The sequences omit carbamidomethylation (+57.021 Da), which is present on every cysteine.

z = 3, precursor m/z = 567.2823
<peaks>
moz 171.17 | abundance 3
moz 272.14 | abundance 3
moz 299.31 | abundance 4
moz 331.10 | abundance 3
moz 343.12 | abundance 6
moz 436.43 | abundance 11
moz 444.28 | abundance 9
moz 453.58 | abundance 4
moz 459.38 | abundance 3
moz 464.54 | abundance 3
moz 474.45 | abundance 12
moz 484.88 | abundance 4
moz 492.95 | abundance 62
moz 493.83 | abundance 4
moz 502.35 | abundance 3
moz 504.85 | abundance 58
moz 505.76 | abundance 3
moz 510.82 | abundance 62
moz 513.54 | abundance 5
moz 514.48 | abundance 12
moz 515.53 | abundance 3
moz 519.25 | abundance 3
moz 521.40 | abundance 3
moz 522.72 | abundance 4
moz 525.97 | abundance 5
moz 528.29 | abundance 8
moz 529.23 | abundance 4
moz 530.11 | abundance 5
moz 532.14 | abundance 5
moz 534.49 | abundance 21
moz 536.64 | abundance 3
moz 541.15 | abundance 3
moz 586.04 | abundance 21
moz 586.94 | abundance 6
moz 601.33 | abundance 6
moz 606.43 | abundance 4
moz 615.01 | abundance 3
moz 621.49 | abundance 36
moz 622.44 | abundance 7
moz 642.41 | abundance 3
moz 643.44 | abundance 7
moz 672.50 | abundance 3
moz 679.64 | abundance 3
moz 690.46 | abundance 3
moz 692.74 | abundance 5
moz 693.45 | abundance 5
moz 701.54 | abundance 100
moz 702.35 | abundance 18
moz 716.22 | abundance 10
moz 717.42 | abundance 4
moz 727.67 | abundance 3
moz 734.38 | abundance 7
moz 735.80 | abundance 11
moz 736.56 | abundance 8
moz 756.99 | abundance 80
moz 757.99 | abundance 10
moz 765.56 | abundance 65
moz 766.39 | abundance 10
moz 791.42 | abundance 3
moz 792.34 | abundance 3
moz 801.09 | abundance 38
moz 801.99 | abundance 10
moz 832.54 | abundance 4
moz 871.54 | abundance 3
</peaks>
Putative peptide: VAQCAADIHQSCLVK, probability 99%
PTMs: only the fixed ones
Calculated monoisotopic mass: 1698.8182 Da
Precursor error: +4.1 ppm
Matched intensity: 55%
Bonds covered: 11 of 14
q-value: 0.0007
Stretches of unproven order: C12-K15
Fragment ions: b2 at 171.17, b3 at 299.31, y7++ at 436.43, y8++ at 492.95, y13+++ at 510.82, y4 at 519.25, b5 at 530.11, y14+++ at 534.49, y10++ at 586.04, b6 at 601.33, y5 at 606.43, y11++ at 621.49, y12++ at 701.54, b7 at 716.22, y6 at 734.38, y13++ at 765.56, y14++ at 801.09, y7 at 871.54

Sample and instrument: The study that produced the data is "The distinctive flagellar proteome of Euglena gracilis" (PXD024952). Organism(s): Euglena gracilis. Experimental condition: strain: Z1; medium: Hutner's medium; material: flagellar fraction. The proteins underwent trypsin digestion. Spectra were recorded on LTQ Orbitrap Velos using CID fragmentation. Fragment masses are of low resolution, good to about 0.5 m/z.